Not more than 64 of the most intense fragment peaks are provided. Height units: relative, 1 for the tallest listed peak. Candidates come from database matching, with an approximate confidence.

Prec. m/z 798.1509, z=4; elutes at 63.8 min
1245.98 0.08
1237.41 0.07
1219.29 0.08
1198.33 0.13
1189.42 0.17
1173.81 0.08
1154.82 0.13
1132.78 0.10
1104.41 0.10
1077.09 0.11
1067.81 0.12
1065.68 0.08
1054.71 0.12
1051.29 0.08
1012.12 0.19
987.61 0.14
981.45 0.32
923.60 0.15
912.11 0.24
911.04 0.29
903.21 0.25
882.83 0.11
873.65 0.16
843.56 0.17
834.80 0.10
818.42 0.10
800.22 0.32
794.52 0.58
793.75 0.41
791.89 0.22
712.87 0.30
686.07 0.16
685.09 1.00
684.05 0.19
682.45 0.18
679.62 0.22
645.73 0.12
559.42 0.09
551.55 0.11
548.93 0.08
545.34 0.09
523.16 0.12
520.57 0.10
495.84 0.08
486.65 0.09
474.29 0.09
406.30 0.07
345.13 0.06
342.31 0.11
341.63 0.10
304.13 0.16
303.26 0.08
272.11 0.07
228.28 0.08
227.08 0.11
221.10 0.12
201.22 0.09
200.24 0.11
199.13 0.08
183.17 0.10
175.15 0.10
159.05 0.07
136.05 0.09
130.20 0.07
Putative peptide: RSDSSTYELDTIQQHQAFLSSLHASVLR
Reliability: 98%
Elemental formula: C137H217N41O47
Intensity explained: 36%
Cleavages seen: 13 of 27
Organism: Mus musculus
Interpreted peaks: 685.09 b12++, 793.75 parent-H2O++++, 981.45 b17++, 679.62 y18+++, 1012.12 y27+++, 682.45 y6+, 1154.82 b20++, 1198.33 b21++, 1054.71 b18++, 227.08 b2-NH3+, 1132.78 y20++, 175.15 y1+, 520.57 b9++, 136.05 imm Y, 474.29 y4+, 545.34 y5+, 1065.68 y10-NH3+, 1237.41 b11-H2O+

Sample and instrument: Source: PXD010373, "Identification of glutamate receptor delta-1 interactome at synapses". The sample analysed here came from Mus musculus. The study maps proteins that bind the glutamate receptor delta-1 (GluD1) at developing synapses, to explain how it organises inhibitory synapses. GluD1 was immunoprecipitated from synaptic membrane fractions of postnatal day 15 mouse brains in three independent replicates, each compared with a control pull-down using total rabbit IgG. Experimental condition: strain: Swiss; material: brain synaptic membrane fraction; time: postnatal day 15; extract: immunoprecipitation, on-bead tryptic digest. The proteins underwent trypsin digestion. Recorded with HCD fragmentation (instrument: Orbitrap Fusion Lumos). Fragment m/z values are accurate only to about 0.5.